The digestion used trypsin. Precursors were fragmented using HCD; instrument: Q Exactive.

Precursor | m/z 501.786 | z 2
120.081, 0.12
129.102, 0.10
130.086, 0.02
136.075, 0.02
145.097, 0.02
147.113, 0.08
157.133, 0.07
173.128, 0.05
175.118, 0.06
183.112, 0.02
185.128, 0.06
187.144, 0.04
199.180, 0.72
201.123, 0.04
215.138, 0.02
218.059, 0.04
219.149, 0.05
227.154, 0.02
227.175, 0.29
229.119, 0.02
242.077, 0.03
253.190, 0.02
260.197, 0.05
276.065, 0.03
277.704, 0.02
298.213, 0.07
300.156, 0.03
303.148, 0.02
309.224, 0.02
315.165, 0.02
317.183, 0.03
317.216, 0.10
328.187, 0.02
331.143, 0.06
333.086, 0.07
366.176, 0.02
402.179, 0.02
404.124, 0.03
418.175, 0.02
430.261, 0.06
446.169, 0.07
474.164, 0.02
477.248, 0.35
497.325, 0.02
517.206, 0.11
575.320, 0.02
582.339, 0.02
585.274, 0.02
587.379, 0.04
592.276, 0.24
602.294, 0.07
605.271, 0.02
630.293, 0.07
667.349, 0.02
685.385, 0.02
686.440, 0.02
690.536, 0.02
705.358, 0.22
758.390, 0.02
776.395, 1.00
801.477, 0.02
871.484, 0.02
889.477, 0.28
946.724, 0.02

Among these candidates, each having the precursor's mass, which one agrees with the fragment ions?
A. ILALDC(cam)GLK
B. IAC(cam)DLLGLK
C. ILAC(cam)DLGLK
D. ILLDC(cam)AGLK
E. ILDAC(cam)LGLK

Option A.

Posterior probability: 0.99
Interpreted peaks:
  776.395 y7
  199.180 a2
  477.248 y4
  227.175 b2
  889.477 y8
  592.276 y5
  705.358 y6
  317.216 y3
  129.102 y1-H2O
  147.113 y1
  298.213 b3
  157.133 internal LA-CO
  333.086 internal DC(cam)G
  446.169 internal LDC(cam)G
  331.143 internal C(cam)GL
  185.128 internal LA
  260.197 y2
  201.123 internal LD-CO
  218.059 internal C(cam)G
  276.065 internal DC(cam)
  300.156 internal ALD
  758.390 y7-H2O
  229.119 internal LD
  130.086 y1-NH3